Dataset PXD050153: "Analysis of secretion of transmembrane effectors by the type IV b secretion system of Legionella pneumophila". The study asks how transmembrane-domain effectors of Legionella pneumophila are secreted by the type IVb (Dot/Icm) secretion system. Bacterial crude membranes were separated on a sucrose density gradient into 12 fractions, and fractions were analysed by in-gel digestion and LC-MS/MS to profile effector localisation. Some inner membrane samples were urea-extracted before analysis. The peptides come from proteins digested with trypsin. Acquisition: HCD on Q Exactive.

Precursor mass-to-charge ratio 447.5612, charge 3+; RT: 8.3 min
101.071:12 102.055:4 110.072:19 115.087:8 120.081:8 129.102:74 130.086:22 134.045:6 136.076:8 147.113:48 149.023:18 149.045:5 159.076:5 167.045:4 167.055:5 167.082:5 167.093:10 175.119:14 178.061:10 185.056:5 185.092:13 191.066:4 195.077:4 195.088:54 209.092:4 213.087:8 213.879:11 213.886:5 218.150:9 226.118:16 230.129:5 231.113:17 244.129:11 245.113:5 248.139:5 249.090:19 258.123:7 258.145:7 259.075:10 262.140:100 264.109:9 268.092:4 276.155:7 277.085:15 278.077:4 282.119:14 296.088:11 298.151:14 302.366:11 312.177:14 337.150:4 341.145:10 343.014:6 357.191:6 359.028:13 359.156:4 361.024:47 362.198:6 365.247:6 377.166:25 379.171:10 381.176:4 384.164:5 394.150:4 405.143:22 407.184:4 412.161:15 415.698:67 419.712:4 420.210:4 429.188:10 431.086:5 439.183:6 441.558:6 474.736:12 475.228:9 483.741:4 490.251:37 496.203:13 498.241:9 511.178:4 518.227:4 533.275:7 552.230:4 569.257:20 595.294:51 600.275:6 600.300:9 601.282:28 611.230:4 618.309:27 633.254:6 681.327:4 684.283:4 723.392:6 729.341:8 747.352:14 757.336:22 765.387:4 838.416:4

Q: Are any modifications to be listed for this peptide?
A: No.

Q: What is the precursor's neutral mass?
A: It comes to 1339.662 Da, via (m/z − 1.00728) × 3.

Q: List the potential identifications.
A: QFVQDKPGEHR (confidence 99%)

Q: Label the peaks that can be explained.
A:
y1 175.119
y2 312.177
y4 498.241
y5 595.294
y5^2 298.151
y6 723.392
y6^2 362.198
y7 838.416
y7^2 419.712
y8^2 483.741
y9^2 533.275
y8-18^2 474.736
y8-17^2 475.228
b2-18 258.123
b3-18 357.191
b5-18 600.275
a1 101.071
a2 248.139
parent-18^3 441.558
imm(E) 102.055
imm(H) 110.072
imm(F) 120.081